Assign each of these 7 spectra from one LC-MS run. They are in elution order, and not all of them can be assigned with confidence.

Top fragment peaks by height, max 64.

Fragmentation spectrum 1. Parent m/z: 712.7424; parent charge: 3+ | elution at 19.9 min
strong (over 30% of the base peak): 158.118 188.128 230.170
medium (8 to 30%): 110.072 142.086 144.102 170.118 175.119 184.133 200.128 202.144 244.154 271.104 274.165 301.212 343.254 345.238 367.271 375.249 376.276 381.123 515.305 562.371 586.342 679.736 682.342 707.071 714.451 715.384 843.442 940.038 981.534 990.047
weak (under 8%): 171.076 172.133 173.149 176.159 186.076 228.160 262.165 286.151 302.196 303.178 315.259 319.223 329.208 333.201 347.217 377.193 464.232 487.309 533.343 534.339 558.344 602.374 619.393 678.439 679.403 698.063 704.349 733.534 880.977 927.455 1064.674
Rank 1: (tmt)-GK(succ)AEQTQTTEK(tmt)K(tmt) (90%)
Annotated peaks: 230.170 -> intact tag | 367.271 -> y_2^2 | 376.276 -> y_1 | 464.232 -> b_6-NH3^2 | 487.309 -> a_2 | 515.305 -> b_2 | 558.344 -> a_3 | 586.342 -> b_3 | 707.071 -> prec-NH3^3 | 715.384 -> b_4 | 733.534 -> y_2 | 843.442 -> b_5 | 880.977 -> b_11^2 | 927.455 -> b_6-NH3 | 1064.674 -> y_5

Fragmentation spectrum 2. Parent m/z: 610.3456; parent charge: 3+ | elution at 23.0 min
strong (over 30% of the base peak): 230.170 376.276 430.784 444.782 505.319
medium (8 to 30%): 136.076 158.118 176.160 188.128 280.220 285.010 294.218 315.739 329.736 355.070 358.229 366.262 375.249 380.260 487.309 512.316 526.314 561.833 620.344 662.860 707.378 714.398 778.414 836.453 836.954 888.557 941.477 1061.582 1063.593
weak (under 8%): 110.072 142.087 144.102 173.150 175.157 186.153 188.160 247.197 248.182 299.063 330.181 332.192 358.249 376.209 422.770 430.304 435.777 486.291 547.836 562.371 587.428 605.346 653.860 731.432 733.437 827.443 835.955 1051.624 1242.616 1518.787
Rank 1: (tmt)-K(tmt)ATEYASDQ(deam)K(tmt) (99%)
Annotated peaks: 136.076 -> imm Y | 230.170 -> intact tag | 294.218 -> b_1^2 | 329.736 -> b_2^2 | 376.276 -> y_1 | 380.260 -> b_3^2 | 435.777 -> b_4-H2O^2 | 444.782 -> b_4^2 | 487.309 -> y_2-H2O | 505.319 -> y_2 | 526.314 -> b_5^2 | 561.833 -> b_6^2 | 587.428 -> b_1 | 605.346 -> b_7^2 | 620.344 -> y_3 | 653.860 -> b_8-H2O^2 | 662.860 -> b_8^2 | 707.378 -> y_4 | 778.414 -> y_5 | 888.557 -> b_4 | 941.477 -> y_6 | 1051.624 -> b_5 | 1242.616 -> y_9

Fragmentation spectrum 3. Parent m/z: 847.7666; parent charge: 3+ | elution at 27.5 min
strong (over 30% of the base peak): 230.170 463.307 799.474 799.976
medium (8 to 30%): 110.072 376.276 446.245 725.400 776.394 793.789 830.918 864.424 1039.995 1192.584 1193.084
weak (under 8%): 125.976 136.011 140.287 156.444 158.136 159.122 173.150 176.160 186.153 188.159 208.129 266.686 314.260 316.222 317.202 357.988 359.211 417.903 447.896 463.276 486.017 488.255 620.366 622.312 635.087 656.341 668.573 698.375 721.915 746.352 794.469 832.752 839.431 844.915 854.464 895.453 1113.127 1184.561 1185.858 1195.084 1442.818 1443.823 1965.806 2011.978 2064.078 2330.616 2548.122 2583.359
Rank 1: (tmt)-SENGETW(diox)K(tmt)EHQFDSK(tmt) (85%)
Annotated peaks: 110.072 -> imm H | 230.170 -> intact tag | 317.202 -> b_1 | 376.276 -> y_1 | 446.245 -> b_2 | 463.307 -> y_2 | 725.400 -> y_4 | 746.352 -> b_5 | 776.394 -> b_9^2 | 839.431 -> y_9-NH3^2 | 844.915 -> b_10^2 | 1039.995 -> b_13^2

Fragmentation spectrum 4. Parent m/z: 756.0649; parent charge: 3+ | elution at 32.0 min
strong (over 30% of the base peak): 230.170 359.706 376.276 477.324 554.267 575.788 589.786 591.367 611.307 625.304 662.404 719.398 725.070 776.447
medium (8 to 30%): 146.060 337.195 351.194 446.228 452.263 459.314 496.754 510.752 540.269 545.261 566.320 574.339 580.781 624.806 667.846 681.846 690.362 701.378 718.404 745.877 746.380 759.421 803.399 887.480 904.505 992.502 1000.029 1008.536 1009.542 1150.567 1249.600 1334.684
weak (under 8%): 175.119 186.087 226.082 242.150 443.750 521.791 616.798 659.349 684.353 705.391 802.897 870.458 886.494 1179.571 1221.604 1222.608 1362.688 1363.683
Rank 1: (tmt)-GREEW(kyn)ESAALQNANTK(tmt) (90%)
Annotated peaks: 186.087 -> internal-NA | 230.170 -> intact tag | 242.150 -> internal-LQ | 351.194 -> b_4^2 | 376.276 -> y_1 | 443.750 -> y_6-H2O^2 | 446.228 -> b_5^2 | 459.314 -> y_2-H2O | 477.324 -> y_2 | 510.752 -> b_6^2 | 545.261 -> b_7-H2O^2 | 554.267 -> b_7^2 | 574.339 -> y_3-NH3 | 580.781 -> b_8-H2O^2 | 589.786 -> b_8^2 | 591.367 -> y_3 | 616.798 -> b_9-NH3^2 | 625.304 -> b_9^2 | 662.404 -> y_4 | 681.846 -> b_10^2 | 684.353 -> b_4-NH3 | 701.378 -> b_4 | 745.877 -> b_11^2 | 746.380 -> b_11^2 13C | 759.421 -> y_5-NH3 | 776.447 -> y_5 | 802.897 -> b_12^2 | 803.399 -> b_12^2 13C | 886.494 -> y_6-H2O | 887.480 -> y_6-NH3 | 904.505 -> y_6 | 1221.604 -> a_9 | 1222.608 -> a_9 13C | 1249.600 -> b_9 | 1334.684 -> a_10 | 1362.688 -> b_10 | 1363.683 -> b_10 13C

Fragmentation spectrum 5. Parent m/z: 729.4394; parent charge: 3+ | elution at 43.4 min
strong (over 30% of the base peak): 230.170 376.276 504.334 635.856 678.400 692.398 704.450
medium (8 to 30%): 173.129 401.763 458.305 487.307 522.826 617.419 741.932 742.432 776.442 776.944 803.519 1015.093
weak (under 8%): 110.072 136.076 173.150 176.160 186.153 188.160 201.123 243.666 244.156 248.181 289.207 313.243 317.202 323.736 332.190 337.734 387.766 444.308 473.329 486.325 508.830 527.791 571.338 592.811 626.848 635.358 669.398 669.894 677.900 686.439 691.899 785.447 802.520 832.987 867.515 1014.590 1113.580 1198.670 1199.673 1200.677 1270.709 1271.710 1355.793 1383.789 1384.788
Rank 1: (tmt)-SK(tmt)QLED(-h2o)ELVSLQK(tmt) (90%)
Annotated peaks: 173.129 -> internal-SL-CO | 201.123 -> internal-SL | 230.170 -> intact tag | 244.156 -> y_2-NH3^2 | 289.207 -> a_1 | 317.202 -> b_1 | 337.734 -> b_2^2 | 376.276 -> y_1 | 401.763 -> b_3^2 | 458.305 -> b_4^2 | 486.325 -> y_2-H2O | 487.307 -> y_2-NH3 | 504.334 -> y_2 | 522.826 -> b_5^2 | 571.338 -> b_6^2 | 617.419 -> y_3 | 626.848 -> b_7-H2O^2 | 635.856 -> b_7^2 | 686.439 -> y_4-H2O | 692.398 -> b_8^2 | 704.450 -> y_4 | 741.932 -> b_9^2 | 742.432 -> b_9^2 13C | 776.442 -> b_10-H2O^2 | 776.944 -> b_10-H2O^2 13C | 785.447 -> b_10^2 | 802.520 -> b_3 | 803.519 -> y_5 | 832.987 -> b_11-H2O^2 | 1270.709 -> b_7 | 1271.710 -> y_9 | 1355.793 -> a_8 | 1383.789 -> b_8 | 1384.788 -> y_10

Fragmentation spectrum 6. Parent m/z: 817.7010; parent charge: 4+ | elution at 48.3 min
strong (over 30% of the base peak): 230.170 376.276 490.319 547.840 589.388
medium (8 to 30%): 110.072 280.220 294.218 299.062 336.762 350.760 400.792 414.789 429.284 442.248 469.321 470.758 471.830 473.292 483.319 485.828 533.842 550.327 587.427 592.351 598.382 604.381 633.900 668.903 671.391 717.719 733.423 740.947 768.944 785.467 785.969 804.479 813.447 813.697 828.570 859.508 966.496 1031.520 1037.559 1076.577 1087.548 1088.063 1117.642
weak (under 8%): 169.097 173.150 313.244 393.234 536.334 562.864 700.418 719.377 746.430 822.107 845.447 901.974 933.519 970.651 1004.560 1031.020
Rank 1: (tmt)-K(tmt)IQHELEEAE(me)ERADIAESQVNK(tmt) (25%) / (tmt)-K(tmt)LQHELEEAE(me)ERADIAESQVNK(tmt) (25%) / (tmt)-K(tmt)IQHELEEAEE(me)RADIAESQVNK(tmt) (25%) / (tmt)-K(tmt)IQHELEEAEERAD(me)IAESQVNK(tmt) (5%)
Annotated peaks under the best match: 110.072 -> imm H | 230.170 -> intact tag | 294.218 -> b_1^2 | 350.760 -> b_2^2 | 376.276 -> y_1 | 414.789 -> b_3^2 | 473.292 -> y_2-NH3 | 483.319 -> b_4^2 | 490.319 -> y_2 | 547.840 -> b_5^2 | 587.427 -> b_1 | 589.388 -> y_3 | 604.381 -> b_6^2 | 668.903 -> b_7^2 | 700.418 -> y_4-NH3 | 717.719 -> b_14^3 | 733.423 -> b_8^2 | 768.944 -> b_9^2 | 804.479 -> y_5 | 813.447 -> prec-NH3^4 | 813.697 -> prec-NH3^4 13C | 822.107 -> b_17^3 | 828.570 -> b_3 | 901.974 -> y_14^2 | 933.519 -> y_6 | 966.496 -> y_15^2 | 1004.560 -> y_7 | 1031.020 -> y_16^2 | 1031.520 -> y_16^2 13C | 1117.642 -> y_8

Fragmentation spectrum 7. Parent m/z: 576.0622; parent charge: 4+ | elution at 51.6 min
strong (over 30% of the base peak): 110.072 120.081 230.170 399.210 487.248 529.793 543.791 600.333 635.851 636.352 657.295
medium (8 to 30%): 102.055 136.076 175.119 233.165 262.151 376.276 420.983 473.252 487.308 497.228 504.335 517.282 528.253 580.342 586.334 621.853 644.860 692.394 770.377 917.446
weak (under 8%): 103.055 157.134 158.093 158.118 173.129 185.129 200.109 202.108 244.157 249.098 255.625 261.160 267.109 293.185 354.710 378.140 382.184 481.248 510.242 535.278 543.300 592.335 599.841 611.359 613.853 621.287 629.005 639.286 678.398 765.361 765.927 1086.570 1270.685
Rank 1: (tmt)-ATDREGNLIAIFLEEHSR via the M+1 peak (99%)
Annotated peaks: 102.055 -> imm E | 110.072 -> imm H | 120.081 -> imm F | 157.134 -> internal-IA-CO | 158.093 -> y_1-NH3 | 175.119 -> y_1 | 185.129 -> internal-IA | 200.109 -> y_3^2 | 230.170 -> intact tag | 233.165 -> internal-IF-CO | 249.098 -> internal-EH-H2O | 255.625 -> y_4-H2O^2 | 261.160 -> internal-IF | 262.151 -> y_2 | 267.109 -> internal-EH | 382.184 -> y_3-NH3 | 399.210 -> y_3 | 487.248 -> b_7^2 | 510.242 -> y_4-H2O | 517.282 -> b_3 | 528.253 -> y_4 | 535.278 -> b_8-NH3^2 | 543.791 -> b_8^2 | 600.333 -> b_9^2 | 635.851 -> b_10^2 | 636.352 -> b_10^2 13C | 639.286 -> y_5-H2O | 657.295 -> y_5 | 692.394 -> b_11^2 | 765.927 -> b_12^2 | 770.377 -> y_6 | 917.446 -> y_7 | 1086.570 -> b_8 | 1270.685 -> b_10

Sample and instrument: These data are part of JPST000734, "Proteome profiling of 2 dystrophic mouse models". Sample species: Mus musculus. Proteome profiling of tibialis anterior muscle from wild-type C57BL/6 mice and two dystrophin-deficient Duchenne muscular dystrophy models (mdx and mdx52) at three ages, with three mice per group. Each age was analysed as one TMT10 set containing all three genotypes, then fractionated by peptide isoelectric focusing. The sample: strain: C57BL/6 background; material: tibialis anterior muscle; health: mixed: healthy and Duchenne muscular dystrophy models; multiplexed genotypes: wild type, mdx, mdx52 (3 mice each); fraction: IEF fraction 68. Proteins were digested with trypsin. Spectra were recorded on Q Exactive using HCD fragmentation.